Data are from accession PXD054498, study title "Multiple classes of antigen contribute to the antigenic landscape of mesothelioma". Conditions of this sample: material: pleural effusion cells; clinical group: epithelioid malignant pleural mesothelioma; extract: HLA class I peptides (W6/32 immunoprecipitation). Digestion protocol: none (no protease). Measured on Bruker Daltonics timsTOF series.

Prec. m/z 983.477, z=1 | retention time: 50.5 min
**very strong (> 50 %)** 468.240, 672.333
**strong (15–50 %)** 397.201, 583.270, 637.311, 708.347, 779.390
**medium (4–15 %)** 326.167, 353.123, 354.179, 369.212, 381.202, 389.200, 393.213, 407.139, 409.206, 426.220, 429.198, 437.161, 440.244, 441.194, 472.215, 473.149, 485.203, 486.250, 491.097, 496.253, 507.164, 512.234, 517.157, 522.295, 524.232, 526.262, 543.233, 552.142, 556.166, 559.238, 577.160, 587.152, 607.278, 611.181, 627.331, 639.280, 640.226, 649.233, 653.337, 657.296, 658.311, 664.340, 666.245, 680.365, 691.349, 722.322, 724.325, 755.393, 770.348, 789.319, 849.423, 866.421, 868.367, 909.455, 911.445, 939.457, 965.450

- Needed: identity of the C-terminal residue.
  Tryptophan (W)

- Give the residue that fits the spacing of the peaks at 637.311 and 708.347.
  Subtraction gives 71.036, which matches the residue mass of alanine (A) (71.037).

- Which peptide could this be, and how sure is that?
  DPVPDLAAW, 99%

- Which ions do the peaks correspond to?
  672.333 y6 | 409.206 b4 | 524.232 b5 | 637.311 b6 | 708.347 b7 | 779.390 b8 | 680.365 a7 | 326.167 int(PDL) | 397.201 int(PDLA) | 468.240 int(PDLAA) | 522.295 int(PVPDL)

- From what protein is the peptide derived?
  Alpha-N-acetylglucosaminidase (NAGLU, P54802), residues 466 to 474.

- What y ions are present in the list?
  y6.

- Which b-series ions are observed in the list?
  b4, b5, b6, b7 and b8.